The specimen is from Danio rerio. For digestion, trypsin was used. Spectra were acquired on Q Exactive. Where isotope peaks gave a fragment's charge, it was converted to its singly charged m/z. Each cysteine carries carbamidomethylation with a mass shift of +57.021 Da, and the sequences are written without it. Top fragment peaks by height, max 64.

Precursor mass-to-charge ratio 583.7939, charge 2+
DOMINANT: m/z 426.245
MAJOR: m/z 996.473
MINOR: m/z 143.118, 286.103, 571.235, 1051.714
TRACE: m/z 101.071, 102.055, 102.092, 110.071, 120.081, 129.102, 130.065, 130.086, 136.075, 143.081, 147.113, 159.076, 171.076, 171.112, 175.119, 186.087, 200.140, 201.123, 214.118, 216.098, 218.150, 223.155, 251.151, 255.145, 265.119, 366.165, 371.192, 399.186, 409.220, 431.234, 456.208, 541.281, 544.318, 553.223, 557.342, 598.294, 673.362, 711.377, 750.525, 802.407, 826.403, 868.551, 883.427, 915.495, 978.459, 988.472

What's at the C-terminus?
It is arginine (R).

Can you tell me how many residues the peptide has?
12 residues in total.

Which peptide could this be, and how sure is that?
GLP(ox)GDLGDPGPR
Match confidence: 0.90

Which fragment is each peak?
y1 175.119; y4 426.245; y6 598.294; y7 711.377; y8 826.403; y9 883.427; y10 996.473; b2 171.112; b5 456.208; y2-NH3 255.145; y4-NH3 409.220; y10-H2O 978.459; a2 143.118; internal P(ox)G-CO 143.081; internal P(ox)G 171.076; internal P(ox)GD 286.103; internal LP(ox)GD 399.186; internal P(ox)GDLGD 571.235

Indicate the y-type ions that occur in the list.
y1, y4, y6, y7, y8, y9 and y10.

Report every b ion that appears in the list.
b2 and b5.

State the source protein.
Collagen alpha-3(IX) chain precursor (col9a3, F1R1F1), residues 581 to 592.